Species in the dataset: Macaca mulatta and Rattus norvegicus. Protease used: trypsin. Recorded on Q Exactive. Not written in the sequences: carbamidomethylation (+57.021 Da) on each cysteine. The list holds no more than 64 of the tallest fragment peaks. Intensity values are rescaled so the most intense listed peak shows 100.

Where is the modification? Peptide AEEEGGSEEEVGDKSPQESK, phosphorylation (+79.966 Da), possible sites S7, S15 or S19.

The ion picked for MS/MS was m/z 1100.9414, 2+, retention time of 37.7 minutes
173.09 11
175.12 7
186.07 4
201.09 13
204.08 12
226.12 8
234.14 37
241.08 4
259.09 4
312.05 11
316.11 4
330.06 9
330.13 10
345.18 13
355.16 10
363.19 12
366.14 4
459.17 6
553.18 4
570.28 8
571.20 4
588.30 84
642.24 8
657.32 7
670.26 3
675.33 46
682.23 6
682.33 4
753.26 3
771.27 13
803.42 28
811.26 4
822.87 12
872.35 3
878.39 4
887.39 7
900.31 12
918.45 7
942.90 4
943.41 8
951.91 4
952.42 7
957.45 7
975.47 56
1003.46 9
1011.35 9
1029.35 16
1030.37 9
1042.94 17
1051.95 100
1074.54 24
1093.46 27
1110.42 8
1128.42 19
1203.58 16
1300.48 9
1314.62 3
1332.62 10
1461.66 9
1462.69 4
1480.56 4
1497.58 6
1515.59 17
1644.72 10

So it is S7: AEEEGGS[Phospho]EEEVGDKSPQESK. Checked against y6 at 675.33, y7 at 803.42 and y9 at 975.47: S7 fits, no fit for S15. The ion evidence from y5 at 588.30, y6 at 675.33 and y9 at 975.47 matches a modified S7 and not a modification on S19.

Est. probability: 99%
Peak labels: 173.09 [a2] | 201.09 [b2] | 226.12 [int PQ] | 234.14 [y2] | 241.08 [int EE-H2O] | 259.09 [int EE] | 316.11 [int EEG] | 330.13 [b3] | 345.18 [y3-H2O] | 355.16 [int PQE] | 363.19 [y3] | 459.17 [b4] | 570.28 [y5-H2O] | 588.30 [y5] | 642.24 [b7-H3PO4] | 657.32 [y6-H2O] | 675.33 [y6] | 771.27 [b8-H3PO4] | 803.42 [y7] | 822.87 [y16-H3PO4^2+] | 887.39 [y17-H3PO4^2+] | 900.31 [b9-H3PO4] | 918.45 [y8] | 951.91 [y18-H3PO4^2+] | 952.42 [y18-H3PO4^2+ iso1] | 957.45 [y9-H2O] | 975.47 [y9] | 1029.35 [b10-H3PO4] | 1051.95 [prec-H3PO4^2+] | 1074.54 [y10] | 1128.42 [b11-H3PO4] | 1203.58 [y11] | 1300.48 [b13-H3PO4] | 1314.62 [y12-H2O] | 1332.62 [y12] | 1461.66 [y13] | 1515.59 [b15-H3PO4] | 1644.72 [y16-H3PO4]